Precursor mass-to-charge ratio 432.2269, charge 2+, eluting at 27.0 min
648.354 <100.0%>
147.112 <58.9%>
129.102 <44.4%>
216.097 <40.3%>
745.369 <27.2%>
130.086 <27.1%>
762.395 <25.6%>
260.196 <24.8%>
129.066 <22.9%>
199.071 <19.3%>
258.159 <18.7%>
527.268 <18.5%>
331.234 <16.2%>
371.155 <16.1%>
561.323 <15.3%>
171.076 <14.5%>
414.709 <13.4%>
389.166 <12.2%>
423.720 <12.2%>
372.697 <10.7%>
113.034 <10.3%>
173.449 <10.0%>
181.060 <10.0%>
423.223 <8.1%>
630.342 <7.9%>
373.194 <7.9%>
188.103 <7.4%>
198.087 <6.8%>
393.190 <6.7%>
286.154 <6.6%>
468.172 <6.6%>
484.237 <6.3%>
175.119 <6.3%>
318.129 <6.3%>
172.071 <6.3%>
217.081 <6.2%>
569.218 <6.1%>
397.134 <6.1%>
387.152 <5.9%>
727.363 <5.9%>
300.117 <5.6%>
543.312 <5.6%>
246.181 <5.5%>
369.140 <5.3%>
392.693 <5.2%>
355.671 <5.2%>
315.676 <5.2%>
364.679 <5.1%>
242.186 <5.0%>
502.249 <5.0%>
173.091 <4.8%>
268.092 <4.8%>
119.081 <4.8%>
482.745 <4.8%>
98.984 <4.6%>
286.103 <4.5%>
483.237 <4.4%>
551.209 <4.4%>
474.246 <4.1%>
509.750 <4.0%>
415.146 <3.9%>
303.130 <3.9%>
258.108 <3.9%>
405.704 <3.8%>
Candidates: {"TNSETALK": "99%"}
PTMs: none
Formula: C35H62N10O15
Intensity explained: 64%
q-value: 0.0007
Protein: Glutamate--tRNA ligase (gltX, A0AA41K7M8)
Position in protein: 395-402
Observed mass: 862.439 Da
Residues the ladder does not order: E4-T5
Matched peaks:
  147.11 y_1 +K
  260.20 y_2 +L
  331.23 y_3 +A
  561.32 y_5 +ET
  648.35 y_6 +S
  762.40 y_7 +N
  216.10 b_2 +TN
  303.13 b_3 +S
  129.10 y_1-H2O
  130.09 y_1-NH3
  242.19 y_2-H2O
  543.31 y_5-H2O
  630.34 y_6-H2O
  315.68 y_6-H2O^2+
  745.37 y_7-NH3
  372.70 y_7-H2O^2+
  373.19 y_7-NH3^2+
  198.09 b_2-H2O
  199.07 b_2-NH3
  286.10 b_3-NH3
  415.15 b_4-NH3
  188.10 a_2
  423.22 precursor-H2O^2+
  173.09 internal TA
  217.08 internal SE
  300.12 internal SET-H2O
  318.13 internal SET
  389.17 internal SETA

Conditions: Sample details: material: cell lysate; treatment: vehicle (DMSO); time: 4 h. Digested with trypsin. The data come from Orbitrap Fusion.